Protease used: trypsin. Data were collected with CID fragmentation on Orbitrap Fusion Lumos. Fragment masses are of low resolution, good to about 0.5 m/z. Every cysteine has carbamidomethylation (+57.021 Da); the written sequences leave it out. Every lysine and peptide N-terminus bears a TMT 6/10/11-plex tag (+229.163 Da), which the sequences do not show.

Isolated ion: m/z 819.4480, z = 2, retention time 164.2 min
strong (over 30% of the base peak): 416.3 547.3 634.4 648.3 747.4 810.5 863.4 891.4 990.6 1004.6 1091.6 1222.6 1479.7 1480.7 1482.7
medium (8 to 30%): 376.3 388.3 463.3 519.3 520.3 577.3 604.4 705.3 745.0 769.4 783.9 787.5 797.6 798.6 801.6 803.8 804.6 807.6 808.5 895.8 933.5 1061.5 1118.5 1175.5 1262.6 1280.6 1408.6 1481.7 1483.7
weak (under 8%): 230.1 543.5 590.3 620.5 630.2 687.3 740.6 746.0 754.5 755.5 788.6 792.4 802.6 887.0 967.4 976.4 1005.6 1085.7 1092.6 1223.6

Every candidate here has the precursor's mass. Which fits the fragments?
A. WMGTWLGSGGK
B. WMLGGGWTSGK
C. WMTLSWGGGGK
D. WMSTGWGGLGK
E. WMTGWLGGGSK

Option E. The b and y ions that match come to 15 for A, 9 for B, 9 for C, 10 for D and 20 for E.

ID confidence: secure
Assignments: {"376.3": "y(1) +K", "463.3": "y(2) +S", "520.3": "y(3) +G", "577.3": "y(4) +G", "634.4": "y(5) +G", "747.4": "y(6) +L", "933.5": "y(7) +W", "990.6": "y(8) +G", "1091.6": "y(9) +T", "1222.6": "y(10) +M", "416.3": "b(1) +W", "547.3": "b(2) +M", "648.3": "b(3) +T", "705.3": "b(4) +G", "891.4": "b(5) +W", "1004.6": "b(6) +L", "1061.5": "b(7) +G", "1118.5": "b(8) +G", "1175.5": "b(9) +G", "1262.6": "b(10) +S", "630.2": "b(3)-H2O", "687.3": "b(4)-H2O", "388.3": "a(1)", "519.3": "a(2)", "620.5": "a(3)", "810.5": "parent-H2O++", "1005.6": "b(6) 13C", "1092.6": "y(9) 13C", "1223.6": "y(10) 13C"}